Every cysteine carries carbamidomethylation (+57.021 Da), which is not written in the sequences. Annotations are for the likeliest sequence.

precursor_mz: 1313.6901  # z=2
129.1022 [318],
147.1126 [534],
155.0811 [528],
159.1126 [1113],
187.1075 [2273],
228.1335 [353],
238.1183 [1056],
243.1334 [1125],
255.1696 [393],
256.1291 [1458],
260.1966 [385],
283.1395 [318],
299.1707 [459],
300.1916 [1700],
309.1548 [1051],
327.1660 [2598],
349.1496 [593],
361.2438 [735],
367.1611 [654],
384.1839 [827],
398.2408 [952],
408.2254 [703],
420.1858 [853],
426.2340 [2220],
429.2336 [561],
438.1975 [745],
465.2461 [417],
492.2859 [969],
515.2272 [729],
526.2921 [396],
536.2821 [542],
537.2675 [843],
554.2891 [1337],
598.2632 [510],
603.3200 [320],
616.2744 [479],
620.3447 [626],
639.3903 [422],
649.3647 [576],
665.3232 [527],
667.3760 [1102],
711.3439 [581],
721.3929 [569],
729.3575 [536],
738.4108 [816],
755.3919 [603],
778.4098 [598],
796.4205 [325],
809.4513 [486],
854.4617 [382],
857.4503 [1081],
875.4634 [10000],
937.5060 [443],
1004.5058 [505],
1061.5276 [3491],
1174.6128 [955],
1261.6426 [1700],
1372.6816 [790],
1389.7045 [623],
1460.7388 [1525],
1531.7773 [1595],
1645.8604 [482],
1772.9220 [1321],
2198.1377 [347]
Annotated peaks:
| m/z | ion |
|---|---|
| 147.11 | y1 +K |
| 260.20 | y2 +L |
| 361.24 | y3 +T |
| 492.29 | y4 +M |
| 620.34 | y5 +Q |
| 721.39 | y6 +T |
| 778.41 | y7 +G |
| 875.46 | y8 +P |
| 1004.51 | y9 +E |
| 1061.53 | y10 +G |
| 1174.61 | y11 +I |
| 1261.64 | y12 +S |
| 1389.70 | y13 +Q |
| 1460.74 | y14 +A |
| 1531.78 | y15 +A |
| 1772.92 | y18 +GAL |
| 2198.14 | y23 |
| 187.11 | b2 +SV |
| 300.19 | b3 +I |
| 429.23 | b4 +E |
| 526.29 | b5 +P |
| 755.39 | b8 +GTA |
| 854.46 | b9 +V |
| 129.10 | y1-H2O |
| 603.32 | y5-NH3 |
| 857.45 | y8-H2O |
| 1372.68 | y13-NH3 |
| 159.11 | a2 |
| 155.08 | internal PG |
| 228.13 | internal AVG |
| 238.12 | internal PGT-H2O |
| 243.13 | internal IE |
| 256.13 | internal PGT |
| 299.17 | internal AVGA |
| 327.17 | internal PGTA |
| 426.23 | internal PGTAV |
| 515.23 | internal PGTQM |
| 616.27 | internal PGTQMT |
Possible peptides:
- SVIEPGTAVGALAAQSIGEPGTQMTLK | almost certain
PTMs: none
Backbone bonds with an ion: 21 of 26
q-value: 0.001
Residues whose order the peaks leave open: S1-V2, G6-A8, G10-L12

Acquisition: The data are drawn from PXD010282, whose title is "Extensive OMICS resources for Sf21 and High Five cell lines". Species in the dataset: Spodoptera frugiperda and Trichoplusia ni. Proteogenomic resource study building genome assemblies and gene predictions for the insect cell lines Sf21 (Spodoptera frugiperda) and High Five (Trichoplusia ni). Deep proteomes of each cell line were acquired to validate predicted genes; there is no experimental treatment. Sample conditions: strain: Sf21; material: cells; extract: tryptic peptides, high pH reversed-phase prefractionated; method: MaxQuant Andromeda peak list, HCD FTMS. Proteolysis was carried out with trypsin. Fragment m/z values are singly charged equivalents where a charge could be assigned, and as recorded otherwise.